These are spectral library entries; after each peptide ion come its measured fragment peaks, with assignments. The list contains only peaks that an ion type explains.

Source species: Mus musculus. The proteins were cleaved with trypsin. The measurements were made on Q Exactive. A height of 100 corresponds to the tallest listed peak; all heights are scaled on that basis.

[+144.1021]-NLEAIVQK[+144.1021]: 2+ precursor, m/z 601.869
BEGIN PEAKS
145.1090 (rel. int. 51.5) (cleaved tag)
157.1340 (rel. int. 3.5) (internal AI-28)
185.1290 (rel. int. 4.0) (internal AI)
200.1400 (rel. int. 5.3) (internal VQ-28)
201.0870 (rel. int. 5.4) (internal EA)
228.1340 (rel. int. 17.4) (internal VQ)
231.1570 (rel. int. 14.6) (a1)
243.1340 (rel. int. 5.3) (internal LE)
259.1520 (rel. int. 82.6) (b1)
291.2150 (rel. int. 96.2) (y1)
314.1710 (rel. int. 18.8) (internal LEA)
344.2410 (rel. int. 14.2) (a2)
372.2360 (rel. int. 26.6) (b2)
401.2640 (rel. int. 27.9) (y2-18)
402.2460 (rel. int. 58.6) (y2-17)
413.2390 (rel. int. 3.4) (internal EAIV)
419.2730 (rel. int. 64.4) (y2)
427.2550 (rel. int. 3.4) (internal LEAI)
473.2840 (rel. int. 15.5) (a3)
484.2520 (rel. int. 5.8) (b3-17)
501.2790 (rel. int. 69.5) (b3)
518.3420 (rel. int. 99.8) (y3)
544.3220 (rel. int. 6.0) (a4)
555.2890 (rel. int. 5.5) (b4-17)
572.3160 (rel. int. 100.0) (b4)
592.8700 (rel. int. 3.2) (precursor-18^2)
593.3620 (rel. int. 4.6) (precursor-17^2)
631.4260 (rel. int. 39.7) (y4)
657.4030 (rel. int. 7.4) (a5)
685.3990 (rel. int. 37.2) (b5)
702.4640 (rel. int. 50.9) (y5)
784.4690 (rel. int. 12.2) (b6)
813.4960 (rel. int. 8.1) (y6-18)
831.5060 (rel. int. 31.7) (y6)
944.5910 (rel. int. 24.6) (y7)
END PEAKS
Assignment confidence: 99%